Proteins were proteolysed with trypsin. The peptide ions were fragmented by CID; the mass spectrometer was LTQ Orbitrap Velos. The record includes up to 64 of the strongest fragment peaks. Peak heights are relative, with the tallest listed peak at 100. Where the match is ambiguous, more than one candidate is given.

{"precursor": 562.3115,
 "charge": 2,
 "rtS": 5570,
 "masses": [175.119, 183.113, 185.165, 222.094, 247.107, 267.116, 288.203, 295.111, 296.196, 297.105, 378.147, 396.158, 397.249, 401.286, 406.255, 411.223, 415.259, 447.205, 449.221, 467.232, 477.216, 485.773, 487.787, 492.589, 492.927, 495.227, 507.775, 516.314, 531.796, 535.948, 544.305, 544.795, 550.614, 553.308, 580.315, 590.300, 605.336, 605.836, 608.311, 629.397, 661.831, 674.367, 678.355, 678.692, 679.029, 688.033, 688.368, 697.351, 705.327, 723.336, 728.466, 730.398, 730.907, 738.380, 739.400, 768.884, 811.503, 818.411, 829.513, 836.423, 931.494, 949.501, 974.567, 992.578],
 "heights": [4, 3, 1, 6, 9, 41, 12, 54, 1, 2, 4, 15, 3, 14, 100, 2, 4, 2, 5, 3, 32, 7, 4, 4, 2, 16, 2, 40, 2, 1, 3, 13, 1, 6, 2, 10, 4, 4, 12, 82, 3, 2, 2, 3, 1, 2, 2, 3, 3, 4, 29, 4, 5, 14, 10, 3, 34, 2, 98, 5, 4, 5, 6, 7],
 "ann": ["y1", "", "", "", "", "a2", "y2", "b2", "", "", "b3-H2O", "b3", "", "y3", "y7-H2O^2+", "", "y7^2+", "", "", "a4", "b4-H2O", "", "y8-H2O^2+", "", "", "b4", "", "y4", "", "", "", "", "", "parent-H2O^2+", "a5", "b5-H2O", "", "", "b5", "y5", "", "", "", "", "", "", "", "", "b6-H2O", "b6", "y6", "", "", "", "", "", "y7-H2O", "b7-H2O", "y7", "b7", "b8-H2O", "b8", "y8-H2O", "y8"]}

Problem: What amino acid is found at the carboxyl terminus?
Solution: Arginine, i.e. R.

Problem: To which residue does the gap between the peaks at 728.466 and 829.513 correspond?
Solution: Taking the difference yields 101.047, in agreement with threonine (T), residue mass 101.048.

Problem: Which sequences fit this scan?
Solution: MYTVIDLLR, near certain, 99%

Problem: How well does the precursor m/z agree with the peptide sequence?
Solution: The calculated m/z equals 562.3126; accordingly, the error equals -2.0 ppm.